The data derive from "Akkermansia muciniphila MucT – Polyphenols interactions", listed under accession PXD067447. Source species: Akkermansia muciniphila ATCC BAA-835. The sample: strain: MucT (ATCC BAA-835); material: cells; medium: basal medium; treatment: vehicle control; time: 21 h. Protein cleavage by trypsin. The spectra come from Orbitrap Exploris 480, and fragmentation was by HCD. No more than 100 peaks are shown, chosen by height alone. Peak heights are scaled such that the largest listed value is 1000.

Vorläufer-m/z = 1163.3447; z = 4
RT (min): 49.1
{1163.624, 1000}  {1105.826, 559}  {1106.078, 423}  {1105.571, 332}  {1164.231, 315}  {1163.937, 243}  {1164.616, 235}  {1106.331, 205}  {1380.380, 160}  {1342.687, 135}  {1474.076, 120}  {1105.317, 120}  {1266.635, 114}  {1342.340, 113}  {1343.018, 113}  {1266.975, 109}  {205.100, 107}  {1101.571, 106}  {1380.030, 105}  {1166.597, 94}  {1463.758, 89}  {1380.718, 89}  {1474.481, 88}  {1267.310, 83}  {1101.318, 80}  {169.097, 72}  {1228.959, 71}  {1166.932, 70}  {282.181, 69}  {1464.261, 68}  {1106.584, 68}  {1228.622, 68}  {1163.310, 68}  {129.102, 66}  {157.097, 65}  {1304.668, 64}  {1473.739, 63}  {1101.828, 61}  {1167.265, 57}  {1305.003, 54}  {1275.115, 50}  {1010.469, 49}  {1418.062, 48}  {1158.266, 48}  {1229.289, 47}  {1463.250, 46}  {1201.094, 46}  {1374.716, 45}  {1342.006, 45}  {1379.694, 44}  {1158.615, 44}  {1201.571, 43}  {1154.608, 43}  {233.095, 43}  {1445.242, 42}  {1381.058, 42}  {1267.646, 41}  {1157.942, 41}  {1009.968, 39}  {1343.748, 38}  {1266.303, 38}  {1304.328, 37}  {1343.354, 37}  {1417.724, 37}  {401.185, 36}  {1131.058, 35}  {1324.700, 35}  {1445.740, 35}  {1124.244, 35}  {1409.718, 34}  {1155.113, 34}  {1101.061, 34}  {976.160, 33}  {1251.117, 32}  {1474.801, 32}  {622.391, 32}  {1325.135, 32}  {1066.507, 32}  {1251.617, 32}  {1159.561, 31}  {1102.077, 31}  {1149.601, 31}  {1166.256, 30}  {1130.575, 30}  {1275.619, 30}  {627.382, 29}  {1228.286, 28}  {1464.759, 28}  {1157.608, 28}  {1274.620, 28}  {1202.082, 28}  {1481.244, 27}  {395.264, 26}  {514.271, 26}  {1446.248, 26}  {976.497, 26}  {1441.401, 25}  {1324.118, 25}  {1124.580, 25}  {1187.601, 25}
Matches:
1) TMPAILNLNWGAWEKPLVDQIKLPAEMWERNEGTNEEAKK, probability 90%
Modified residues: none
Molecular formula: C208H325N55O62S2
Calculated mass: 4649.3411 Da
Share of listed intensity explained: 41%
Bonds covered: 12 of 39
Protein match: Verru_Chthon cassette protein A (Amuc_0172, B2ULX2)
Precursor neutral mass: 4649.350 Da
Residues whose order the peaks leave open: T1-M2, P3-A4, N7-L8, G11-K15, P16-D19, Q20-I21, P24-K40
Fragment assignments:
| m/z | ion |
|---|---|
| 1009.968 | y17^2 |
| 1066.507 | y18^2 |
| 1130.575 | y19^2 |
| 1251.117 | y21^2 |
| 1463.250 | y25^2 |
| 1166.256 | y30^3 |
| 1228.286 | y31^3 |
| 1266.303 | y32^3 |
| 1342.006 | y34^3 |
| 1379.694 | y35^3 |
| 1105.317 | y38^4 |
| 233.095 | b2 |
| 401.185 | b4 |
| 514.271 | b5 |
| 1154.608 | b10 |
| 129.102 | y1-H2O |
| 1131.058 | b20-NH3^2 |
| 205.100 | a2 |
| 1010.469 | y17^2 13C |
| 1105.571 | y38^4 13C |
| 1105.826 | y38^4 13C2 |
| 1106.078 | y38^4 13C3 |
| 1166.597 | y30^3 13C |
| 1166.932 | y30^3 13C2 |
| 1167.265 | y30^3 13C3 |
| 1228.622 | y31^3 13C |
| 1228.959 | y31^3 13C2 |
| 1229.289 | y31^3 13C3 |
| 1251.617 | y21^2 13C |
| 1266.635 | y32^3 13C |
| 1266.975 | y32^3 13C2 |
| 1267.310 | y32^3 13C3 |
| 1342.340 | y34^3 13C |
| 1380.030 | y35^3 13C |
| 1463.758 | y25^2 13C |
| 1464.261 | y25^2 13C2 |
| 1464.759 | y25^2 13C3 |